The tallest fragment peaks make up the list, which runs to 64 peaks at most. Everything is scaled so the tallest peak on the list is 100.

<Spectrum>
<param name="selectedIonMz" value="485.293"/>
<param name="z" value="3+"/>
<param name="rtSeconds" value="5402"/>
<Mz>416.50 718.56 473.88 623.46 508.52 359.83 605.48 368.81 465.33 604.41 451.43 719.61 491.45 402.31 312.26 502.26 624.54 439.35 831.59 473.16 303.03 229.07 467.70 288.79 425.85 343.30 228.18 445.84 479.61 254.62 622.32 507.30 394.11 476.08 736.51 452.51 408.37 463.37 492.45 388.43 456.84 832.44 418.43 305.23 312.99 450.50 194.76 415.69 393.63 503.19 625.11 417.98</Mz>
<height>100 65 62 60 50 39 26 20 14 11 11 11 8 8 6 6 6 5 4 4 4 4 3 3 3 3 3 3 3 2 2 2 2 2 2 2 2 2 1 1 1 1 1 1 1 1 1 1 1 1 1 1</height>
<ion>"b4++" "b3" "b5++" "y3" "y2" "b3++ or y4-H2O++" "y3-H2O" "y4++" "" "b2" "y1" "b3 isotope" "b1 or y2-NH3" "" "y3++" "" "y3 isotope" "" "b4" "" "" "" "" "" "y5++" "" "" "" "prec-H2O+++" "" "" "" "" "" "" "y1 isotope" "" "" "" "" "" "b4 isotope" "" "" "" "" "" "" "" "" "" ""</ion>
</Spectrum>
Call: [+304.2071]-WINIDGK[+304.2071] - 99%
Formula: C55[13C]14H110N12[15N]4O17 | Explained intensity: 84% | Bonds covered: 5 of 6 | Taxon: Mus musculus | Order taken from the database: W1-I2

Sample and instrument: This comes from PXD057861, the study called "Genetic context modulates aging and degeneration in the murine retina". Sample species: Mus musculus. Sample conditions: material: retina; mixed conditions: nine mouse strains at 4, 12 and 18 months, both sexes, plus pooled carrier channel. Enzyme: trypsin. Acquisition: CID on Orbitrap Eclipse. Low-resolution MS/MS; allow 0.5 m/z on fragment masses.